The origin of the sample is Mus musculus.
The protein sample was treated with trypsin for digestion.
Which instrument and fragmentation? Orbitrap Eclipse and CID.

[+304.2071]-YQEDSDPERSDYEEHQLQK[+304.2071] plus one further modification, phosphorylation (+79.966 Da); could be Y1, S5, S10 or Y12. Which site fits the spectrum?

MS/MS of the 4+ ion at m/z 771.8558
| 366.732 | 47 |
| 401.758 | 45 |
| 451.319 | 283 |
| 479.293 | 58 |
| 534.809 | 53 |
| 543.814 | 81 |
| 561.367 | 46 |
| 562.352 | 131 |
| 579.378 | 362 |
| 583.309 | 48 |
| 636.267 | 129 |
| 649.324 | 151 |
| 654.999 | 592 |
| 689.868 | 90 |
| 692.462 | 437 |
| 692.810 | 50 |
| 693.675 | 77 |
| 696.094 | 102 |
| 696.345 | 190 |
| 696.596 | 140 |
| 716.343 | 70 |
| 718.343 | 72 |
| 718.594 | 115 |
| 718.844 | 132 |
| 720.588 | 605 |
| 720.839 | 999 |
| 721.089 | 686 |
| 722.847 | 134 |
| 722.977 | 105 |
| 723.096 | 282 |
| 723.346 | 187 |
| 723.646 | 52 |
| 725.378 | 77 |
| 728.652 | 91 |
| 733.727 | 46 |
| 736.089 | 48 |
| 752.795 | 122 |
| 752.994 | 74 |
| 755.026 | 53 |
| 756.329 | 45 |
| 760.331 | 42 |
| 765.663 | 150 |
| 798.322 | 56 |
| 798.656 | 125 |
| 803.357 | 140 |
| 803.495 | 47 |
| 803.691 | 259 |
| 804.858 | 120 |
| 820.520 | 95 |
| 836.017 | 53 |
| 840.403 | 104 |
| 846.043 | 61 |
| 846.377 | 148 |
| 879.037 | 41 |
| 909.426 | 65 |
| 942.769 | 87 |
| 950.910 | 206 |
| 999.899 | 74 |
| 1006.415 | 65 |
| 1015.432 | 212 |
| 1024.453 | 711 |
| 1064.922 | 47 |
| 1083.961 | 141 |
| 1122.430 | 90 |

Site assignment: S5 ([+304.2071]-YQEDS[+79.9663]DPERSDYEEHQLQK[+304.2071]). S5, not Y1, is consistent with b3 at 725.378 and b4 at 840.403. S5 accounts for y13^3 at 654.999 and b6 at 1122.430, which S10 cannot do. S5 accounts for y13^3 at 654.999, y8^2 at 689.868 and b6 at 1122.430, which Y12 cannot do.

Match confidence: 98%
Annotation: 451.319 -> y1, 479.293 -> y5^2, 534.809 -> y6-H2O^2, 543.814 -> y6^2, 561.367 -> y2-H2O, 562.352 -> y2-NH3, 579.378 -> y2, 654.999 -> y13^3, 689.868 -> y8^2, 692.462 -> y3, 725.378 -> b3, 798.322 -> b16^3, 798.656 -> b16^3 M+1, 803.495 -> y4-NH3, 804.858 -> b11-H3PO4^2, 820.520 -> y4, 836.017 -> b17^3, 840.403 -> b4, 909.426 -> b5-H3PO4, 950.910 -> b13-H3PO4^2, 999.899 -> b13^2, 1015.432 -> b14-H3PO4^2, 1024.453 -> b6-H3PO4, 1083.961 -> b15-H3PO4^2, 1122.430 -> b6